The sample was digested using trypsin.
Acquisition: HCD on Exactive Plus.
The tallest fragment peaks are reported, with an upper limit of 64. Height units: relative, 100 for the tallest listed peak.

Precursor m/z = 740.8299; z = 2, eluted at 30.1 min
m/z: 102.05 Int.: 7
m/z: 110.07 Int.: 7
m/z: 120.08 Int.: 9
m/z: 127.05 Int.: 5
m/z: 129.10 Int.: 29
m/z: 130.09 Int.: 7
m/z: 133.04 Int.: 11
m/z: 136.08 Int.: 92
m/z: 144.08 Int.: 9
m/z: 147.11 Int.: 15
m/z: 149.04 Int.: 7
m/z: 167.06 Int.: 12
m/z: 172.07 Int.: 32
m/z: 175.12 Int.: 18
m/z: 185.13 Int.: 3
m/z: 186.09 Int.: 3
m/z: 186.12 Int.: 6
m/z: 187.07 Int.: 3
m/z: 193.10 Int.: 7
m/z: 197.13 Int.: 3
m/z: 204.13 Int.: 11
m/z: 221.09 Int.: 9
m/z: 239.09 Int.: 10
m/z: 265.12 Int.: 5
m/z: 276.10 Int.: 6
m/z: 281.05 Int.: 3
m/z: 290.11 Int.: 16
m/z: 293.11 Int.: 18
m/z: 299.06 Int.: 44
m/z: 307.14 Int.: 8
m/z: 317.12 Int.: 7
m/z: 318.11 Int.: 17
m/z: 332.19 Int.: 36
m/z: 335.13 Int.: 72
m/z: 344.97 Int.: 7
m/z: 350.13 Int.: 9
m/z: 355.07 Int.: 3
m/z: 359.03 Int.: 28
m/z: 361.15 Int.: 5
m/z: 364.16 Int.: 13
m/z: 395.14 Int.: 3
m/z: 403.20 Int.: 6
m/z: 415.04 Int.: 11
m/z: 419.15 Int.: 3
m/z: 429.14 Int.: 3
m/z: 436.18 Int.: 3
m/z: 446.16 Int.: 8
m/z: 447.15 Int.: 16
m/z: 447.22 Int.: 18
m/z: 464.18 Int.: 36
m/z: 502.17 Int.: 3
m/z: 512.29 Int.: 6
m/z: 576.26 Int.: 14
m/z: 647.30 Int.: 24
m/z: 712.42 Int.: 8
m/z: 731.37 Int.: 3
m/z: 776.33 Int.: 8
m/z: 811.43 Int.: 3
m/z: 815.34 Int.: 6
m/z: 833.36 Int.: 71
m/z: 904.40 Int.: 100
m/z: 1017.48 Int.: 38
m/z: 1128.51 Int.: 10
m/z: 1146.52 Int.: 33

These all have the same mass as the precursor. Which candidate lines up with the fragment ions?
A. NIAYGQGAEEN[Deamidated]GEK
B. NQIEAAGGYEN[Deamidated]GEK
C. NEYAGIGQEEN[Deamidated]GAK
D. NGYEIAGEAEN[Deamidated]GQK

D
The b and y ions that match come to 2 for A, 2 for B, 3 for C and 12 for D.

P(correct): 0.99
Peaks accounted for:
ion	m/z
immonium E	102.05
y(1)-H2O	129.10
y(1)-NH3	130.09
immonium Y	136.08
a(2)	144.08
y(1)	147.11
b(2)	172.07
internal IA	185.13
internal GQ	186.09
internal GE	187.07
internal GY-CO	193.10
internal GY	221.09
internal YE-CO	265.12
internal YE	293.11
a(3)	307.14
b(3)-H2O	317.12
b(3)-NH3	318.11
y(3)	332.19
b(3)	335.13
internal GYE	350.13
a(4)	436.18
b(4)-H2O	446.16
b(4)-NH3	447.15
y(4)	447.22
b(4)	464.18
y(5)	576.26
y(6)	647.30
y(8)	833.36
y(9)	904.40
y(10)	1017.48
y(11)-H2O	1128.51
y(11)	1146.52